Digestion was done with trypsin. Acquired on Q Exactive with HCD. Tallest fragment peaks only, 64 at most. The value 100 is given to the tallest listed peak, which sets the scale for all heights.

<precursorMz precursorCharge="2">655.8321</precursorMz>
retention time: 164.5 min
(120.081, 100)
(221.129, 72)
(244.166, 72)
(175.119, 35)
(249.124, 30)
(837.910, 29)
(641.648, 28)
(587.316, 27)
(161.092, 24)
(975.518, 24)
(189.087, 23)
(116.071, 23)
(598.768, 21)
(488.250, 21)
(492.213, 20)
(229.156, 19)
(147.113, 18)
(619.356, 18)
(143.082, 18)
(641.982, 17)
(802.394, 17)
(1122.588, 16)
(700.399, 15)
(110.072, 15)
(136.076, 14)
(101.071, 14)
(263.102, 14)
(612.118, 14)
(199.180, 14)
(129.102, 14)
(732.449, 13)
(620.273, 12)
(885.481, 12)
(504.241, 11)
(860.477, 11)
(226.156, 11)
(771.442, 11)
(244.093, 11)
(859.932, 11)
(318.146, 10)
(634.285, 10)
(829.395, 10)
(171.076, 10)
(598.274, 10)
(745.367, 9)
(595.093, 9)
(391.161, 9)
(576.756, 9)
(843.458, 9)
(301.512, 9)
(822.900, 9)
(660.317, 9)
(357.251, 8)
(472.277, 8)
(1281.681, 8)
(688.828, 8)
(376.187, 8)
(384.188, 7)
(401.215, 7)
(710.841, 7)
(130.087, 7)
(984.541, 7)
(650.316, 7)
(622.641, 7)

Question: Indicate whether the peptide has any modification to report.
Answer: No, nothing to report.

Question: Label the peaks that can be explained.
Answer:
y1 +K: 147.11
y2 +P: 244.17
y3 +I: 357.25
y4 +D: 472.28
y8: 975.52
y9 +F: 1122.59
b2 +ST: 189.09
y1-H2O: 129.10
y1-NH3: 130.09
y2-H2O: 226.16
y7-NH3: 843.46
b2-H2O: 171.08
b3-H2O: 318.15
a2: 161.09
internal LFD: 376.19
internal FDQ: 391.16
internal TFDQ: 492.21
Q immonium: 101.07
F immonium: 120.08

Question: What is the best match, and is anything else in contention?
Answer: STFDQLFDIPK
Estimated probability: 99%

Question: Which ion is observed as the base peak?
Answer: You are looking at F immonium at m/z 120.081, which corresponds to the immonium ion of phenylalanine.

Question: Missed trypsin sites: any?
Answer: No, none.